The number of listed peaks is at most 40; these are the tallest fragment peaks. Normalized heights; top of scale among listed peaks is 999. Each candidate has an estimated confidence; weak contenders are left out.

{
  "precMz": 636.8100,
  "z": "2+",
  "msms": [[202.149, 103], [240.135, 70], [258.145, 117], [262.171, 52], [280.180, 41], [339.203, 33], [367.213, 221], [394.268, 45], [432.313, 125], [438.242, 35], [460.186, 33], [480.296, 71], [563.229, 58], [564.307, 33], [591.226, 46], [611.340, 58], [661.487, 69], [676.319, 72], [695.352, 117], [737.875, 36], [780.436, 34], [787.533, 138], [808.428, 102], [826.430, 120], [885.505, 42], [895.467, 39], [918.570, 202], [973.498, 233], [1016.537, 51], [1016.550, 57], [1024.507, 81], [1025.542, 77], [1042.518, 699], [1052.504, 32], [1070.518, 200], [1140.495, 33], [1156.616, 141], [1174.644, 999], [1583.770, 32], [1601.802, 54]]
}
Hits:
1) K[+4.0251]S[+79.9663]FSQMISEK[+4.0251] | near certain, 99%
Monoisotopic mass: 1271.6073 Da; Precursor mass error: -1.4 ppm; Backbone bonds with an ion: 7 of 9; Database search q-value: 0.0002; Protein match: Unconventional myosin-IXb (MYO9B, Q13459); Observed mass: 1271.605 Da; Residues whose order the peaks leave open: S4-Q5, E9-K10
Assigned peaks: 280.180 is y2 | 367.213 is y3 | 480.296 is y4 | 611.340 is y5 | 826.430 is y7 | 973.498 is y8 | 1140.495 is y9 | 262.171 is y2-H2O | 1042.518 is y9-H3PO4 | 202.149 is b2-H3PO4 | 564.307 is b5-H3PO4 | 695.352 is b6-H3PO4 | 808.428 is b7-H3PO4 | 895.467 is b8-H3PO4 | 1024.507 is b9-H3PO4

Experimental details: The sample originates from Homo sapiens. Proteins were proteolysed with trypsin. The instrument in this experiment was Q Exactive HF-X. Multiply charged fragments may be listed at their singly charged m/z, since the data were charge-deconvoluted.